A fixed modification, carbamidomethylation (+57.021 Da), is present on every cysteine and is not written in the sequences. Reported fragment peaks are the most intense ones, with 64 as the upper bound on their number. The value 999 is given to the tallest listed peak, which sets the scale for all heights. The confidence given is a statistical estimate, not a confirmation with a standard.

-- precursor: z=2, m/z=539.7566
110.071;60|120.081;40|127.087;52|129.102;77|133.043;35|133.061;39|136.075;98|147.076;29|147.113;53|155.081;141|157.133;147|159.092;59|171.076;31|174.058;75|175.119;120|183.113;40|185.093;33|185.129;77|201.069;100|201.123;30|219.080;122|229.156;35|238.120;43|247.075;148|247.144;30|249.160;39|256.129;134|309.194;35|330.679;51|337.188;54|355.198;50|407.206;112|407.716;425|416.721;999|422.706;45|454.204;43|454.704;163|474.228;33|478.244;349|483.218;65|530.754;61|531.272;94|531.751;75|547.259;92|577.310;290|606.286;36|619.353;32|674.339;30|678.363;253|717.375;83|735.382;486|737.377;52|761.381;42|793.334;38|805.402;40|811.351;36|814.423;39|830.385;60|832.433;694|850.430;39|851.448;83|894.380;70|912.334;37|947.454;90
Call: MDPGTVATMR (99%)
Modified residues: none; Chemical formula: C43H75N13O15S2; Calculated mass: 1077.4947 Da; Error: +3.7 ppm; Bond coverage: 8 of 9; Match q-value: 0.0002; Organism: Homo sapiens; Precursor neutral mass: 1077.499 Da; Order not shown by the fragments: T8-M9
Annotation: 175.119: y1, 407.206: y3, 478.244: y4, 577.310: y5, 678.363: y6, 735.382: y7, 832.433: y8, 416.721: y8++, 947.454: y9, 247.075: b2, 330.679: y6-H2O++, 717.375: y7-H2O, 814.423: y8-H2O, 407.716: y8-H2O++, 219.080: a2, 530.754: parent-H2O++, 127.087: int PG-CO, 155.081: int PG, 183.113: int TV-H2O, 201.123: int TV, 238.120: int PGT-H2O, 256.129: int PGT, 355.198: int PGTV

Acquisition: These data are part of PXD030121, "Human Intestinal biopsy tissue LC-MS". The sample under study is from Homo sapiens. Sample conditions: material: colon biopsy tissue; clinical group: severe ulcerative colitis; treatment: none (no infliximab history). The peptides come from proteins digested with trypsin. Peptides were fragmented with HCD and the spectra were recorded on Orbitrap Exploris 480.